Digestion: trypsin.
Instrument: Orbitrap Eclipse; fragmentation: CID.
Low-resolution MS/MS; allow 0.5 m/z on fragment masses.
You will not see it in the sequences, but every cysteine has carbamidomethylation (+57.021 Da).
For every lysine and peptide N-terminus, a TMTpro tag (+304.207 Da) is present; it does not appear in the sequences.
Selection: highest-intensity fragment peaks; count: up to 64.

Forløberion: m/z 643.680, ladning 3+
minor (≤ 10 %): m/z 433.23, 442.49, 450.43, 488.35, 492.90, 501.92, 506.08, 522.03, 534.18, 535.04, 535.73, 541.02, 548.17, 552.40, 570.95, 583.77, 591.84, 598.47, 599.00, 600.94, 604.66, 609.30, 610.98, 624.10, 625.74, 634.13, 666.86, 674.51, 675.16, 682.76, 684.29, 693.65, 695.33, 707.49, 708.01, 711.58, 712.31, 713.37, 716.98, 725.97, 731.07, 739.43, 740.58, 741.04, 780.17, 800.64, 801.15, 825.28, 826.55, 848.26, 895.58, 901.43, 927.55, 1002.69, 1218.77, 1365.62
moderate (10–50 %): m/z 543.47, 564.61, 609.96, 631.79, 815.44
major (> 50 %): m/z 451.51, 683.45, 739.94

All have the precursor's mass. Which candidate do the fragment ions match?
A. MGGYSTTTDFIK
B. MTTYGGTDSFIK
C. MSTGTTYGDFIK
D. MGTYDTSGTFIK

Result: A, MGGYSTTTDFIK.

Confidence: confident
Annotation: {"442.49": "b6-18(2+)", "451.51": "y1 or b6(2+)", "492.90": "b7-18(2+)", "501.92": "b7(2+)", "543.47": "b8-18(2+)", "564.61": "y2", "609.96": "b9(2+)", "674.51": "b10-18(2+)", "683.45": "b10(2+)", "711.58": "y3", "713.37": "b4", "731.07": "b11-18(2+)", "739.94": "b11(2+)", "800.64": "b5", "826.55": "y4", "901.43": "b6", "1002.69": "b7", "1218.77": "b9", "1365.62": "b10"}